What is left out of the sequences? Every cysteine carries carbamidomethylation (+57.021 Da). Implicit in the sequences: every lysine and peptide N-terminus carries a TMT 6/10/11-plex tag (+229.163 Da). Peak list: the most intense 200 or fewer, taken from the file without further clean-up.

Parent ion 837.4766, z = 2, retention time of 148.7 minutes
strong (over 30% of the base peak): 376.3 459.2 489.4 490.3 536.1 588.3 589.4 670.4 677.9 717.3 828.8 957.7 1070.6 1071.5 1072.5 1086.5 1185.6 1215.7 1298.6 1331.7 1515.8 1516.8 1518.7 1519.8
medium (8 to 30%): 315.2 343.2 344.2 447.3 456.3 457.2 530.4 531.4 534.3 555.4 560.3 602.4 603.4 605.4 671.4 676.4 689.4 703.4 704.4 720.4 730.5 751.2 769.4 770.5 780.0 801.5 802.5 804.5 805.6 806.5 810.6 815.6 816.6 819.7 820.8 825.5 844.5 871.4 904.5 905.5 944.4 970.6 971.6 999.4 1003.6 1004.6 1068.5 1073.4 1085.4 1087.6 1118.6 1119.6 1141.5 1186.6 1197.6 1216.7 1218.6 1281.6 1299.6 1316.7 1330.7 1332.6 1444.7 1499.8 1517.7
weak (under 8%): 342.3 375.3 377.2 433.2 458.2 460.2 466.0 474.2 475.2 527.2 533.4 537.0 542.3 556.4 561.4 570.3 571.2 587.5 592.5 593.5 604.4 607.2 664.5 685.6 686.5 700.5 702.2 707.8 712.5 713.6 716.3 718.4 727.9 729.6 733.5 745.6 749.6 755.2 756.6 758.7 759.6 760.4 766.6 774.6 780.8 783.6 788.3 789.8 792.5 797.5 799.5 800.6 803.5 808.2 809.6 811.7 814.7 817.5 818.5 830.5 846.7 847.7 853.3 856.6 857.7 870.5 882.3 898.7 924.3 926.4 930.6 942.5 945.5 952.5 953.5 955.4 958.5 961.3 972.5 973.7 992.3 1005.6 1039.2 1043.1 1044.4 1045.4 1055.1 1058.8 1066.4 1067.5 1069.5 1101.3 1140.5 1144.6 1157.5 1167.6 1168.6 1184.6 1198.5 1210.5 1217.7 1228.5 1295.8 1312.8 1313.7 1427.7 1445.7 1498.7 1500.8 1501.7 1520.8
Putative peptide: NDEELNQLLK (prob. 99%)
Mods: only the fixed ones
Chemical formula: C67[13C]8H126N16[15N]2O24
Theoretical neutral mass: 1672.9401 Da
Precursor mass error: -0.9 ppm
Share of listed intensity explained: 31%
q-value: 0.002
Neutral mass: 1672.939 Da
Stretches of unproven order: none
Ions assigned: 376.3 y1, 489.4 y2, 602.4 y3, 730.5 y4, 844.5 y5, 957.7 y6, 1086.5 y7, 1215.7 y8, 1330.7 y9, 459.2 b2, 588.3 b3, 717.3 b4, 830.5 b5, 944.4 b6, 1185.6 b8, 1298.6 b9, 712.5 y4-H2O, 570.3 b3-H2O, 926.4 b6-H2O, 1167.6 b8-H2O, 1168.6 b8-NH3, 1281.6 b9-NH3, 560.3 a3, 689.4 a4, 828.8 precursor-H2O(2+), 377.2 y1+i, 460.2 b2+i, 718.4 b4+i, 945.5 b6+i, 958.5 y6+i, 1087.6 y7+i, 1186.6 b8+i, 1216.7 y8+i, 1299.6 b9+i

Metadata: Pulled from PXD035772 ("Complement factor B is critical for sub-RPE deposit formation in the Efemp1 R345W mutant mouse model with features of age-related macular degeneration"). The sample derives from Mus musculus. For digestion, trypsin was used. Run on Orbitrap Fusion Lumos, fragmented with CID. Low-resolution MS/MS; allow 0.5 m/z on fragment masses.